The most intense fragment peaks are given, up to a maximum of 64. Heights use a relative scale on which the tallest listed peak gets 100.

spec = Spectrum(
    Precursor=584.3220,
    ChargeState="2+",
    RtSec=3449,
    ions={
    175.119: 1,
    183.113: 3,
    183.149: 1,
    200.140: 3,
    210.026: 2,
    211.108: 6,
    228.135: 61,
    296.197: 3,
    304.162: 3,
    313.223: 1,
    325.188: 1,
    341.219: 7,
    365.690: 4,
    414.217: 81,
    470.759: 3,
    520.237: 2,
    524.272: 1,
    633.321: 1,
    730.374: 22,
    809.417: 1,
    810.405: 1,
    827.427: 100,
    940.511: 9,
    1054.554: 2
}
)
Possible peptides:
* LNIPPLSEER 99%
Modified residues: none
Calculated monoisotopic mass: 1166.6295 Da
Error: -0.1 ppm
Explained intensity: 97%
Bond coverage: 8 of 9
Protein match: Ribosome-recycling factor (frr, Q3ZZC4)
Species: Dehalococcoides mccartyi
Measured neutral mass: 1166.629 Da
Identified fragments: 175.119 -> y1 | 200.140 -> a2 | 211.108 -> b2-NH3 | 228.135 -> b2 | 304.162 -> y2 | 313.223 -> a3 | 325.188 -> int. NIP | 341.219 -> b3 | 365.690 -> y6 2+ | 414.217 -> y7 2+ | 470.759 -> y8 2+ | 520.237 -> y4 | 524.272 -> int. PPLSE | 633.321 -> y5 | 730.374 -> y6 | 809.417 -> y7-H2O | 810.405 -> y7-NH3 | 827.427 -> y7 | 940.511 -> y8 | 1054.554 -> y9

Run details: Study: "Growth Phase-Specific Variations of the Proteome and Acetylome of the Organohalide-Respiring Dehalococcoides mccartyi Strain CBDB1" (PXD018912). Organism(s): Dehalococcoides mccartyi CBDB1. Recorded for this sample: strain: CBDB1; material: cells; medium: carbonate-buffered synthetic medium with acetate, hydrogen and 1,2,3-trichlorobenzene. Peptides were generated by digestion with trypsin.